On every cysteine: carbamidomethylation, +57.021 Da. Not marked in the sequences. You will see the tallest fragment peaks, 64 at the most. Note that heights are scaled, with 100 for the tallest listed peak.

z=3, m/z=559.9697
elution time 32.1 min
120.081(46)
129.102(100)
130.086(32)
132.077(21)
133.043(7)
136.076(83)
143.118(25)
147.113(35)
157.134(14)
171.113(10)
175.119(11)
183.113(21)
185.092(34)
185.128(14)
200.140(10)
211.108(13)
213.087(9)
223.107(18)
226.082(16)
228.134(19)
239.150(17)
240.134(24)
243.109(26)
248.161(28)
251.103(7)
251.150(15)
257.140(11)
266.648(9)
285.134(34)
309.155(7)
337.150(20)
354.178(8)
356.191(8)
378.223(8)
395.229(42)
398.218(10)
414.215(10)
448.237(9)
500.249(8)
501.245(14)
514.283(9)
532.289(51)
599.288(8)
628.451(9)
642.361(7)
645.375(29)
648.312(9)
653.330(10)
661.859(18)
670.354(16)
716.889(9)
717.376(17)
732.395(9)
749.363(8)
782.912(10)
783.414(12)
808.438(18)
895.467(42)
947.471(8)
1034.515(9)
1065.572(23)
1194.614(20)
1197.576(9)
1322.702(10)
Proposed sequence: INQKEGISYLHFTK (confidence 99%)
Mods: none
Monoisotopic mass: 1676.8886 Da
Precursor error: -0.8 ppm
Backbone bonds with an ion: 13 of 13
From protein: Fibrillin-1 (FBN1, P35555)
Protein positions: 2806-2819
Fragment matches: 120.081 (Imm-F), 129.102 (y_1-H2O), 130.086 (y_1-NH3), 136.076 (Imm-Y), 143.118 (internal-GI-CO), 147.113 (y_1), 171.113 (internal-GI), 200.140 (a_2), 211.108 (b_2-NH3), 223.107 (internal-SY-CO), 228.134 (b_2), 243.109 (internal-NQ), 248.161 (y_2), 251.103 (internal-SY), 251.150 (internal-LH), 257.140 (internal-HF-CO), 266.648 (y_4++), 285.134 (internal-HF), 356.191 (b_3), 395.229 (y_3), 398.218 (internal-LHF), 414.215 (internal-YLH), 448.237 (y_7++), 500.249 (internal-NQKE), 501.245 (internal-SYLH), 514.283 (y_4-H2O), 532.289 (y_4), 642.361 (a_6), 645.375 (y_5), 653.330 (b_6-NH3), 661.859 (y_11++), 670.354 (b_6), 716.889 (y_12-H2O++), 717.376 (y_12-NH3++), 782.912 (y_13++), 783.414 (y_13++ M+1), 808.438 (y_6), 895.467 (y_7), 1065.572 (y_9), 1194.614 (y_10), 1322.702 (y_11)

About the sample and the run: Sample origin: Homo sapiens. Experimental condition: strain: primary adipose-derived stem cells; medium: StemPro E8 serum- and albumin-free medium; time: 24 h preconditioning; method: nanoUPLC C18 reversed phase, Q Exactive Plus, positive mode, label-free. Proteolysis was carried out with trypsin. Fragmentation technique: HCD.